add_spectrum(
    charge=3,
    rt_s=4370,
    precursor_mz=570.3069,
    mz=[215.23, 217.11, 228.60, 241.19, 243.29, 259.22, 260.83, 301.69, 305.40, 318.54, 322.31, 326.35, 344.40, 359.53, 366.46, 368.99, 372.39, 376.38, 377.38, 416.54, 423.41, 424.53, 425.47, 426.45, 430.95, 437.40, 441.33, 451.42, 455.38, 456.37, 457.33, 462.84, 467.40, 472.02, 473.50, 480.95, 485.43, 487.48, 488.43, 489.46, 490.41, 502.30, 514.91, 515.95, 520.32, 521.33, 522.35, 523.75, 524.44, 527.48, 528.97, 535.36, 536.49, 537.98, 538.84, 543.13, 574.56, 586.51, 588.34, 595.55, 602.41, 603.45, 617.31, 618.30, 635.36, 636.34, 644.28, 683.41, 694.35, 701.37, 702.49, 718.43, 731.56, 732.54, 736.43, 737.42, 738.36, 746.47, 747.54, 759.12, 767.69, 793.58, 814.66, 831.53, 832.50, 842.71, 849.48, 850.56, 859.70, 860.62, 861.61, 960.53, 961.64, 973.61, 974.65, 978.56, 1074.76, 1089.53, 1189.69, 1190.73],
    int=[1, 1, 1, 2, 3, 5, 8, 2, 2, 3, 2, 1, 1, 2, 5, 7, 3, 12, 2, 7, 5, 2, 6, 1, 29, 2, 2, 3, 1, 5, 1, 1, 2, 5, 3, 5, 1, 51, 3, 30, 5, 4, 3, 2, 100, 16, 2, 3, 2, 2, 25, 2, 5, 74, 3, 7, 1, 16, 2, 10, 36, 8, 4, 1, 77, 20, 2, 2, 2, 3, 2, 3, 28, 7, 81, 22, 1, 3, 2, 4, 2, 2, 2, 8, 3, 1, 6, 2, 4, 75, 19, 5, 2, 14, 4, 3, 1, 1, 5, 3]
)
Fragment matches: y2 = 322.31; y3 = 423.41; y4 = 520.32; y4^2+ = 260.83; y5 = 635.36; y6 = 736.43; y6^2+ = 368.99; y7 = 849.48; y7^2+ = 425.47; y8 = 978.56; b1 = 376.38; b2 = 489.46; b3 = 602.41; b4 = 731.56; b5 = 860.62; b5^2+ = 430.95; b6 = 973.61; b6^2+ = 487.48; b7 = 1074.76; b7^2+ = 537.98; b8 = 1189.69; b8^2+ = 595.55; y4-18 = 502.30; y5-18 = 617.31; y6-18 = 718.43; y7-18 = 831.53; y8-18 = 960.53; b7-18^2+ = 528.97; b8-18^2+ = 586.51; b1 isotope = 377.38; y3 isotope = 424.53; b2 isotope = 490.41; y4 isotope = 521.33; b3 isotope = 603.45; y5-18 isotope = 618.30; y5 isotope = 636.34; b4 isotope = 732.54; y6 isotope = 737.42; y7 isotope = 850.56; b5 isotope = 861.61; y8-18 isotope = 961.64; b6 isotope = 974.65; b8 isotope = 1190.73
Call: [iTRAQ8plex]-ALLEELTDPTM[Oxidation]R (prob. 0.99)
Calculated mass: 1707.9020 Da | Mass error: -1.8 ppm | Share of listed intensity explained: 85% | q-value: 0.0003

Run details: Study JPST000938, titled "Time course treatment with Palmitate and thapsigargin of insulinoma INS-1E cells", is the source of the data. Biological source: Rattus rattus. Conditions of this sample: material: INS-1E insulinoma cells; strain: INS-1E. Digestion protease: trypsin. Fragmentation: CID; instrument: LTQ Orbitrap Velos. MS2 resolution: low (0.5 m/z tolerance).